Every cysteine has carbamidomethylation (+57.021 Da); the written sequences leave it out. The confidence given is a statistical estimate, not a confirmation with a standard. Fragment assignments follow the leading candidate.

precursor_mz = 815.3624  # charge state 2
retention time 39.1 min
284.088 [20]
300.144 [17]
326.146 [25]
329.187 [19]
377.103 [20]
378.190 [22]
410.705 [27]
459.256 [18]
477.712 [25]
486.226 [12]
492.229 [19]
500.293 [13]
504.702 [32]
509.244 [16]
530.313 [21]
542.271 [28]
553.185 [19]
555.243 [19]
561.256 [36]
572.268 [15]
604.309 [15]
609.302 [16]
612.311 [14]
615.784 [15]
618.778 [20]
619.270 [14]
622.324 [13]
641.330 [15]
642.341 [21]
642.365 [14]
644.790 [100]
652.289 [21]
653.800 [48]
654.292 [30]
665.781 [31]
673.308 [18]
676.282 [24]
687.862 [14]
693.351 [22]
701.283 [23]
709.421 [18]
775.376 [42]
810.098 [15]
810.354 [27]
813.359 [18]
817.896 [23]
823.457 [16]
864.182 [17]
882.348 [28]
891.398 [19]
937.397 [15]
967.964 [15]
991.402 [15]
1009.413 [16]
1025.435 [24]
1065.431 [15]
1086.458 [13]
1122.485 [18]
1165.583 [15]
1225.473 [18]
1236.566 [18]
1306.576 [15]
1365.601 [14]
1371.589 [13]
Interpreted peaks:
| m/z | ion |
|---|---|
| 509.244 | y5 |
| 622.324 | y6 +L |
| 693.351 | y7 +A |
| 329.187 | b3 +IQS |
| 572.268 | b6 +GAD |
| 1306.576 | b13 |
| 604.309 | y6-H2O |
| 555.243 | b6-NH3 |
| 991.402 | b10-NH3 |
Sequence: IQSGADSMM[Oxidation]ALNAGTF, 0.50; else IQSGADSM[Oxidation]MALNAGTF, 0.40
The fragments leave the site open.
Protein: 3-methylmercaptopropionyl-CoA dehydrogenase (BruAb2_0437, Q578S3) | Protein positions: 582-597 | Species: Brucella abortus

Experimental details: The sample comes from Brucella abortus. Sample conditions: material: cell lysate; extract: Strep-tag affinity pull-down of MpcA (MagStrep XT beads). enzyme=trypsin. The instrument was timsTOF Pro.